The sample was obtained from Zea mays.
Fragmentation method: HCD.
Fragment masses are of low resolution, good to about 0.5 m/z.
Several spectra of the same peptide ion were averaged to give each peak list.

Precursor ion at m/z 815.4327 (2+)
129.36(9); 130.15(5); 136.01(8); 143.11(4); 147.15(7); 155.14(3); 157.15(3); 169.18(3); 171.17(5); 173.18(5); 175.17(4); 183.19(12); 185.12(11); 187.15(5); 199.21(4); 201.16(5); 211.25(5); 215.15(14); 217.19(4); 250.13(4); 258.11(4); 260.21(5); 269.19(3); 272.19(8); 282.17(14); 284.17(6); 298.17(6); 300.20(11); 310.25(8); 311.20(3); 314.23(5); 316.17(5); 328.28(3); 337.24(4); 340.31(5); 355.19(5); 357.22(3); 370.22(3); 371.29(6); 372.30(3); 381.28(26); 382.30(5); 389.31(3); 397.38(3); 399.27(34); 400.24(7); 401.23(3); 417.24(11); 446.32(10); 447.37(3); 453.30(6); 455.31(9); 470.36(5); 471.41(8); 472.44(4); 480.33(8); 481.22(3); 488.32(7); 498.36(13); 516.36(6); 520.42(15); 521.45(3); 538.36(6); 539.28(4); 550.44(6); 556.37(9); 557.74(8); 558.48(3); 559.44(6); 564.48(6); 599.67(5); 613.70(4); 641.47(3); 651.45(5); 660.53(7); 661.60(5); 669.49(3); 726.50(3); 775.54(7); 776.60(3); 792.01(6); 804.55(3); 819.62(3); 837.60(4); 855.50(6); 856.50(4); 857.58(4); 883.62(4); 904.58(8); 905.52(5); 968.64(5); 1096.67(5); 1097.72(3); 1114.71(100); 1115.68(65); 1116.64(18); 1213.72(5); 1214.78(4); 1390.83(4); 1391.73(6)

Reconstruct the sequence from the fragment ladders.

The precursor is at m/z 815.4327, its charge is 2+, and its neutral mass is 1628.851 Da.

y series (read from the C-terminus; start 19.018, water plus a proton):
y1 147.15: +128.13 = K/Q
y2 260.21: +113.06 = L/I
y ion 446.32: +186.11 = a gap that may be W, or A + D, or E + G, or S + V (this step gives no order)
y ion 559.44: +113.12 = L/I
y ion 660.53: +101.09 = T
y ion 775.54: +115.01 = D
y ion 904.58: +129.04 = E
y ion 1114.71: +210.13 = a gap that may be L/I + P (this step gives no order)
Difference between MH+ and the last y ion: 515.15 = an unresolved gap

b series, N-terminal residue first, counted from a proton (1.007):
b2 215.15: +214.14 = a gap that may be D + V, or L/I + T (this step gives no order)
b3 316.17: +101.02 = T
b4 417.24: +101.07 = T
b5 516.36: +99.12 = V
b7 726.50: +210.14 = a gap that may be L/I + P (this step gives no order)
b8 855.50: +129.00 = E

Partial sequence: <gap 214.14>TTV<gap 210.14>EDTL<gap 186.11>L(K/Q). I and L are not distinguished.

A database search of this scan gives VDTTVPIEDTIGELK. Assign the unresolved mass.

214.14 = VD (calculated 214.095)
210.14 = PI (calculated 210.137)
186.11 = GE (calculated 186.064)
Whole peptide: calculated 1628.851 Da, measured 1628.851.

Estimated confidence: 0.99
Assigned peaks:
147.15,y1
187.15,a2
215.15,b2
260.21,y2
298.17,b3-H2O
316.17,b3
371.29,y3-H2O
399.27,b4-H2O
400.24,b4-H2O iso1
417.24,b4
446.32,y4
447.37,y4 iso1
488.32,a5
498.36,b5-H2O
516.36,b5
559.44,y5
660.53,y6
726.50,b7
775.54,y7
776.60,y7 iso1
837.60,b8-H2O
855.50,b8
856.50,b8 iso1
904.58,y8
905.52,y8 iso1
1096.67,y10-H2O
1114.71,y10
1115.68,y10 iso1